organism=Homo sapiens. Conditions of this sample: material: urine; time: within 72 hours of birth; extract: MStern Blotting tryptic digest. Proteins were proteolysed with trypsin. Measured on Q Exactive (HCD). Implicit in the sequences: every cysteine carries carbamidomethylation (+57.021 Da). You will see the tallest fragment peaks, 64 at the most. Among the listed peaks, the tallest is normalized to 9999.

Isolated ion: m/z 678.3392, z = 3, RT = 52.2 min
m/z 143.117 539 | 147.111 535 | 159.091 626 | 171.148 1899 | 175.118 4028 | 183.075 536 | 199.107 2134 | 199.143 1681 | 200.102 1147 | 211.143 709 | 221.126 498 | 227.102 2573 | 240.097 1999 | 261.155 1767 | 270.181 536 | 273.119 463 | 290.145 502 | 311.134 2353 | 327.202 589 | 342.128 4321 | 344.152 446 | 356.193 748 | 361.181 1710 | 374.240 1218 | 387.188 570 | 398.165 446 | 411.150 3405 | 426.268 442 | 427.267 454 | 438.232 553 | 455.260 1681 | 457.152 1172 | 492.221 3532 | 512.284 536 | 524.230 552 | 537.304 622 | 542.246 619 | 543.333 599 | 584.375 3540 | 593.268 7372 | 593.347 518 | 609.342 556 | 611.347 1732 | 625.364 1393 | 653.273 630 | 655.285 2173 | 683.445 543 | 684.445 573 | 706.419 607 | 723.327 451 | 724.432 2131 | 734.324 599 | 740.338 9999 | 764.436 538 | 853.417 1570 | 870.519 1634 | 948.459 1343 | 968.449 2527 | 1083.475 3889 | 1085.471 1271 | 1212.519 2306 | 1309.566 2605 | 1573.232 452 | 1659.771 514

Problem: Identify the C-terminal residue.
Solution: Arginine [R].

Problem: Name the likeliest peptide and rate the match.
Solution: VVAQGVGIPEDS[Formyl]IFTMADR
Estimated confidence: probable, 90%
Close rivals: -

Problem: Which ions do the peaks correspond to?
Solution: [(171.148, "a2"), (175.118, "y1"), (199.107, "int PE-28"), (199.143, "b2"), (200.102, "int AQ"), (211.143, "int IP"), (227.102, "int PE"), (270.181, "b3"), (273.119, "y2-17"), (290.145, "y2"), (327.202, "int GVGI"), (342.128, "int PED"), (344.152, "y3-17"), (356.193, "int VAQG"), (361.181, "y3"), (427.267, "a5"), (438.232, "b5-17"), (455.260, "b5"), (457.152, "int PEDS[Formyl]"), (492.221, "y4"), (537.304, "b6-17"), (542.246, "y9^2+"), (593.268, "y5"), (611.347, "b7"), (655.285, "y11^2+"), (706.419, "b8-18"), (724.432, "b8"), (740.338, "y6"), (853.417, "y7"), (968.449, "y8"), (1083.475, "y9"), (1212.519, "y10"), (1309.566, "y11")]

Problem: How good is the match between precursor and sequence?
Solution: The error is +1.1 ppm relative to the theoretical m/z of 678.3385.